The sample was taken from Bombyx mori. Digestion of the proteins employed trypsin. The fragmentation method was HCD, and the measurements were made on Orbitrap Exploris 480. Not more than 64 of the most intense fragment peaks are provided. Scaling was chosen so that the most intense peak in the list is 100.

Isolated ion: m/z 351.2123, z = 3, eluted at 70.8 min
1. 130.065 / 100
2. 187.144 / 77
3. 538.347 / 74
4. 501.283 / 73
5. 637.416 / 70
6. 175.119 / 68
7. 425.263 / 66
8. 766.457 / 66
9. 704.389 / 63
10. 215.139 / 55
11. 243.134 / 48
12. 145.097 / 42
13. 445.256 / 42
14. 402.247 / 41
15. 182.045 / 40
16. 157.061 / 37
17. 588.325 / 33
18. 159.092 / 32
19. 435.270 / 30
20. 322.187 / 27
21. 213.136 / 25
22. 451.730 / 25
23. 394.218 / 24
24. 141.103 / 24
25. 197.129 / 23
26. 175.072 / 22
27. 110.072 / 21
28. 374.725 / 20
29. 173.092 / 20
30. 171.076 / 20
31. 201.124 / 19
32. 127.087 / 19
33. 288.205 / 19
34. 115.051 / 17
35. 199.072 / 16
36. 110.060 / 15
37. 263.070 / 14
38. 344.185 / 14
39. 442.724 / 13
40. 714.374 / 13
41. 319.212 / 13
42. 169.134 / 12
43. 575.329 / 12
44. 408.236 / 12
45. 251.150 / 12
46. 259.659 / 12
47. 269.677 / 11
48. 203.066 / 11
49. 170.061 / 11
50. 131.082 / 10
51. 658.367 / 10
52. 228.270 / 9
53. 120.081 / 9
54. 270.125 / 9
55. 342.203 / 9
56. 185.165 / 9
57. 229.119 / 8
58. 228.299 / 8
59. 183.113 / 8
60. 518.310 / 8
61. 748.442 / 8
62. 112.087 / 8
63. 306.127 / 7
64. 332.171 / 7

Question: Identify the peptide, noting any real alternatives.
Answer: ATLEVIHLR - near certain, 99%

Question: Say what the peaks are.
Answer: 175.119 = y(1)+; 288.205 = y(2)+; 425.263 = y(3)+; 213.136 = y(3)++; 538.347 = y(4)+; 269.677 = y(4)++; 637.416 = y(5)+; 319.212 = y(5)++; 766.457 = y(6)+; 173.092 = b(2)+; 408.236 = y(3)-NH3+; 748.442 = y(6)-H2O+; 374.725 = y(6)-H2O++; 145.097 = a(2)+; 342.203 = internal LEV; 344.185 = internal TLE; 110.072 = imm(H); 112.087 = imm(R-NH3)